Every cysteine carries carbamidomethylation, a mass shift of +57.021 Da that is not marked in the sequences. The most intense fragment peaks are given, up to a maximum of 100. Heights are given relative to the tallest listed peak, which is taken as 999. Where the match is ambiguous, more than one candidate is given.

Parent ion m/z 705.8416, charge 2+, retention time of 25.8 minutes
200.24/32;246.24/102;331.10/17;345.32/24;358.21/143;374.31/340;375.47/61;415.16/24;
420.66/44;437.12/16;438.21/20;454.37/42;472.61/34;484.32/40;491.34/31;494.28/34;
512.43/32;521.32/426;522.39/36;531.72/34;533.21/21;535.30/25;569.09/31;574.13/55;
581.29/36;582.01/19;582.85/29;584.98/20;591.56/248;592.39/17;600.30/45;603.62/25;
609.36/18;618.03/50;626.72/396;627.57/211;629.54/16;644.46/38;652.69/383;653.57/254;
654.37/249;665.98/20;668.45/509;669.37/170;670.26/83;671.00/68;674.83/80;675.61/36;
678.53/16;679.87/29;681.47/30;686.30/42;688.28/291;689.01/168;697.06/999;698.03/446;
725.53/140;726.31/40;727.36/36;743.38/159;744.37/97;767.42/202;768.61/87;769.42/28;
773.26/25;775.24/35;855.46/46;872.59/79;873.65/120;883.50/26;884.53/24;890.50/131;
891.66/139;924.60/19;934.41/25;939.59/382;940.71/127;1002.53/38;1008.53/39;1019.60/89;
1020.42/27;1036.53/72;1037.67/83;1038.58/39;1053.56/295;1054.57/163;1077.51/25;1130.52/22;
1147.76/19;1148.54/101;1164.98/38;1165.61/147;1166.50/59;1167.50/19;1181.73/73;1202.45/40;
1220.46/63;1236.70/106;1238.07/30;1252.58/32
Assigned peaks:
y2	246.24
y3	374.31
y4	521.32
y5	668.45
y6	767.42
y8	939.59
y9	1053.56
y10	1181.73
y10++	591.56
y11	1252.58
y11++	626.72
b4	358.21
b7	644.46
b8	743.38
b9	890.50
b10	1037.67
b11	1165.61
b12	1236.70
y9-NH3	1036.53
b5-H2O	454.37
b10-H2O	1019.60
b11-NH3	1148.54
p-H2O++	697.06
y3 isotope	375.47
y4 isotope	522.39
y5 isotope	669.37
b8 isotope	744.37
y6 isotope	768.61
y8 isotope	940.71
b10 isotope	1038.58
y9 isotope	1054.57
b11 isotope	1166.50
Top hit: GTAQNGDVFFQAR
P(correct): 0.99
Molecular formula: C61H91N19O20; Calculated monoisotopic mass: 1409.6688 Da; Bonds covered: 10 of 12; Protein match: Pyruvate:ferredoxin oxidoreductase (nifJ, A0AAC9W427); Organism: Eubacterium limosum; Order not shown by the fragments: G1-T2, G6-D7

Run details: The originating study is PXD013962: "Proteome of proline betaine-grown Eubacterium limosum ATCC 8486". The sample under study is from Eubacterium limosum. Sample conditions: strain: ATCC 8486; material: cells; medium: defined medium with 50 mM proline betaine; treatment: growth substrate proline betaine. Enzyme used for proteolysis: trypsin. These spectra were measured on Orbitrap Fusion. Low-resolution MS/MS; allow 0.5 m/z on fragment masses.